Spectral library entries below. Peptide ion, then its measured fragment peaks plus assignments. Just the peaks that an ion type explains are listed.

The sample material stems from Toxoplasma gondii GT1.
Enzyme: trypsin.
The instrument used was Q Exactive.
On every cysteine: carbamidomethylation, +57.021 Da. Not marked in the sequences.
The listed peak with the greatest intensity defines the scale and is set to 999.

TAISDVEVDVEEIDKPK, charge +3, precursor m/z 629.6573
  130.086 = 47 y1-NH3+
  145.097 = 999 a2+
  147.113 = 85 y1+
  173.092 = 638 b2+
  173.128 = 167 internal IS-CO
  183.113 = 68 internal IS-H2O
  187.107 = 163 internal DV-CO
  201.123 = 188 internal IS
  203.065 = 72 internal SD
  215.102 = 165 internal DV
  226.154 = 76 y2-H2O+
  229.117 = 231 internal VE
  244.165 = 372 y2+
  259.093 = 47 internal EE
  286.174 = 53 b3+
  298.141 = 99 internal ISD-H2O
  302.134 = 186 internal SDV
  316.150 = 218 internal ISD
  326.133 = 60 internal DVE-H2O
  328.186 = 60 internal VEV
  344.145 = 212 internal DVE
  358.161 = 65 internal VEE
  372.259 = 306 y3+
  415.219 = 66 internal ISDV
  431.176 = 319 internal SDVE
  443.213 = 87 internal DVEV
  473.186 = 140 internal DVEE
  487.287 = 150 y4+
  536.776 = 48 y9++
  586.314 = 89 y10++
  587.300 = 41 b6+
  600.367 = 134 y5+
  650.835 = 106 y11++
  700.369 = 178 y12++
  716.338 = 72 b7+
  729.414 = 270 y6+
  757.883 = 99 y13++
  801.398 = 364 y14++
  840.435 = 75 y7-H2O+
  849.414 = 47 y15-NH3++
  857.938 = 206 y15++
  858.453 = 554 y7+
  957.522 = 293 y8+
  1072.548 = 813 y9+
  1153.611 = 53 y10-H2O+
  1171.621 = 416 y10+
  1282.647 = 71 y11-H2O+
  1300.665 = 386 y11+
Confidence: 0.99

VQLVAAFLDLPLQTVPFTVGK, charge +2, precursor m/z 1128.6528
  204.134 = 56 y2+
  228.134 = 339 b2+
  242.149 = 72 internal QL
  284.197 = 44 internal LVA
  303.202 = 68 y3+
  328.165 = 78 internal PFT-H2O
  339.202 = 101 internal PLQ
  341.219 = 321 b3+
  346.175 = 64 internal PFT
  404.248 = 88 y4+
  412.253 = 113 internal QLVA
  445.245 = 47 internal TVPF
  511.325 = 46 b5+
  539.318 = 72 internal PLQTV
  582.359 = 91 b6+
  630.359 = 133 y6-H2O+
  631.349 = 52 y6-NH3+
  648.371 = 999 y6+
  729.421 = 84 b7+
  747.437 = 52 y7+
  842.511 = 74 b8+
  848.490 = 65 y8+
  957.545 = 54 b9+
  976.543 = 69 y9+
  1186.677 = 433 y11+
  1299.754 = 140 y12+
  1414.770 = 168 y13+
  1527.867 = 124 y14+
  1674.929 = 88 y15+
  1745.986 = 69 y16+
  1816.990 = 63 y17+
Confidence: 0.99

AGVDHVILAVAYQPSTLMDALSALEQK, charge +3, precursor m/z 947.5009
  201.122 = 70 internal LS
  207.112 = 146 internal AY-CO
  226.119 = 77 internal QP
  235.107 = 133 internal AY
  242.149 = 111 internal AVA
  258.145 = 144 y2-NH3+
  268.128 = 171 internal PST-H2O
  275.172 = 89 y2+
  286.139 = 127 internal PST
  292.127 = 215 internal YQ
  386.207 = 103 y3-H2O+
  438.749 = 140 b9++
  480.218 = 112 b5+
  488.285 = 206 b10++
  517.294 = 117 y4+
  523.803 = 198 b11++
  579.287 = 274 b6+
  588.336 = 146 y5+
  645.286 = 126 internal PSTLMD
  675.365 = 420 y6+
  692.377 = 351 b7+
  752.387 = 309 y14++
  788.448 = 224 y7+
  805.455 = 437 b8+
  807.399 = 125 y15-H2O++
  859.480 = 271 y8+
  876.495 = 927 b9+
  974.518 = 450 y9+
  975.557 = 927 b10+
  1046.596 = 901 b11+
  1105.552 = 506 y10+
  1209.653 = 346 b12+
  1218.629 = 110 y11+
  1219.622 = 158 y11+ 13C
  1319.675 = 153 y12+
  1337.707 = 294 b13+
  1485.766 = 103 y14-H2O+
  1503.766 = 999 y14+
  1614.815 = 111 y15-NH3+
Confidence: 0.99

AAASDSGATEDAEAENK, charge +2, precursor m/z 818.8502
  115.086 = 251 a2+
  129.103 = 710 y1-H2O+
  143.082 = 675 b2+
  159.076 = 225 internal AS
  214.119 = 555 b3+
  261.155 = 511 y2+
  283.140 = 226 b4-H2O+
  416.173 = 287 b5+
  461.235 = 563 y4+
  503.214 = 203 b6+
  590.278 = 253 y5+
  661.307 = 508 y6+
  776.336 = 368 y7+
  905.389 = 540 y8+
  1006.427 = 999 y9+
  1077.458 = 395 y10+
  1134.497 = 962 y11+
  1221.539 = 972 y12+
  1336.556 = 659 y13+
  1423.559 = 304 y14+
Confidence: 0.99

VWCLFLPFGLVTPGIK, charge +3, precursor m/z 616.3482
  159.092 = 142 Imm-W
  217.133 = 544 internal PF-CO
  245.128 = 248 internal PF
  268.164 = 156 internal PGI
  274.121 = 237 internal CL
  302.148 = 216 internal PFG
  414.272 = 926 y4+
  421.188 = 339 internal CLF
  446.185 = 288 b3+
  514.809 = 175 y10++
  515.312 = 598 y5+
  559.269 = 199 b4+
  614.384 = 550 y6+
  706.335 = 241 b5+
  727.483 = 154 y7+
  784.490 = 999 y8+
  819.423 = 263 b6+
  931.555 = 475 y9+
  1028.615 = 494 y10+
Confidence: 0.99